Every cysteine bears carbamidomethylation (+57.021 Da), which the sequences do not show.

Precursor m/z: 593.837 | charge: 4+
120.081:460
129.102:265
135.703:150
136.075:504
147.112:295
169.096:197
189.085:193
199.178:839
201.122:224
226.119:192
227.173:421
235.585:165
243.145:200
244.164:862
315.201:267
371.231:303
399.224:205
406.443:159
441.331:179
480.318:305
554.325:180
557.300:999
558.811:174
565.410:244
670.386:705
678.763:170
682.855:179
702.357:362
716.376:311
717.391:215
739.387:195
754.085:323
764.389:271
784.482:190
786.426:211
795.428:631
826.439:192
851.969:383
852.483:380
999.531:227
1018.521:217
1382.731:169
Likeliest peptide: ILDVAHDIKPTGLSELLNQAPK
How sure: high, 90%
Modified residues: none | Cleavages seen: 9 of 21 | Protein match: CCR4-NOT transcription complex subunit let-711 (let-711, Q20937) | Location: 648-669 | Protein's organism: Caenorhabditis elegans | Residues the ladder does not order: D3-D7, I8-L13, S14-E15, N18-Q19
Explained peaks:
- y_1, 147.11
- y_2, 244.16
- y_3, 315.20
- y_5, 557.30
- y_6, 670.39
- y_9, 999.53
- b_2, 227.17
- b_7, 764.39
- b_15++, 795.43
- b_16++, 851.97
- y_1-H2O, 129.10
- b_15-H2O++, 786.43
- a_2, 199.18
- internal-AP, 169.10
- internal-LS, 201.12
- internal-LDVA, 399.22

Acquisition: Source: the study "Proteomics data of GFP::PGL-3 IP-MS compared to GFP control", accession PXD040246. The sample was taken from Caenorhabditis elegans. The digestion used trypsin. Tandem mass spectra were obtained on Orbitrap Exploris 480 by means of HCD fragmentation.